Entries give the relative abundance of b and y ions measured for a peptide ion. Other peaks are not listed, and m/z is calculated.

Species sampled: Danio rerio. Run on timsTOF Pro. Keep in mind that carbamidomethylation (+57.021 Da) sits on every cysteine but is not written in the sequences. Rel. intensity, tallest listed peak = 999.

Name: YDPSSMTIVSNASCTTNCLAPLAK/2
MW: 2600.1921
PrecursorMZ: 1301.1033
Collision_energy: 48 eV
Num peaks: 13
428.29 999 y4
499.32 806 y5
612.41 824 y6
681.25 228 b6
772.44 350 y7
782.30 158 b7
886.48 421 y8
895.39 386 b8
994.46 894 b9
1081.49 193 b10
1088.58 386 y10
1335.64 158 y12
1406.68 175 y13

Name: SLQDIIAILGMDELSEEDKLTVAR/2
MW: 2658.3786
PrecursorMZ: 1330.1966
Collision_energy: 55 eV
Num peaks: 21
246.16 270 y2
329.18 427 b3
345.22 483 y3
444.21 247 b4
446.27 887 y4
557.29 685 b5
559.36 797 y5
670.38 101 b6
687.45 662 y6
741.41 595 b7
802.48 123 y7
854.50 999 b8
931.52 225 y8
967.58 281 b9
1024.60 674 b10
1060.56 326 y9
1147.60 775 y10
1155.64 213 b11
1260.68 101 y11
1389.72 101 y12
1399.71 135 b13

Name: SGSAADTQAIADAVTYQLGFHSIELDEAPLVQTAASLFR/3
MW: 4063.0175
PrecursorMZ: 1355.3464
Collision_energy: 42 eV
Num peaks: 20
489.19 143 b6
522.30 514 y4
590.24 143 b7
664.38 342 y6
718.30 685 b8
765.43 314 y7
789.34 999 b9
893.48 143 y8
902.42 485 b10
973.46 285 b11
980.52 671 y18^2
1049.05 457 y19^2
1151.10 571 y21^2
1153.06 599 b23^2
1207.64 542 y22^2
1217.58 314 b24^2
1258.59 128 b14
1331.64 542 b26^2
1359.64 357 b15
1403.72 542 y25^2

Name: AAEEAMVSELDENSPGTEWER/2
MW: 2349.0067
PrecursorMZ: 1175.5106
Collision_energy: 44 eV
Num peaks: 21
304.16 281 y2
401.17 710 b4
472.20 239 b5
490.24 339 y3
603.24 371 b6
619.28 264 y4
702.31 999 b7
720.33 107 y5
777.35 83 y6
789.34 297 b8
874.41 619 y7
918.39 91 b9
961.44 231 y8
1031.47 215 b10
1075.48 74 y9
1146.50 256 b11
1204.52 248 y10
1319.55 173 y11
1432.63 107 y12
1476.62 305 b14
1648.71 248 y14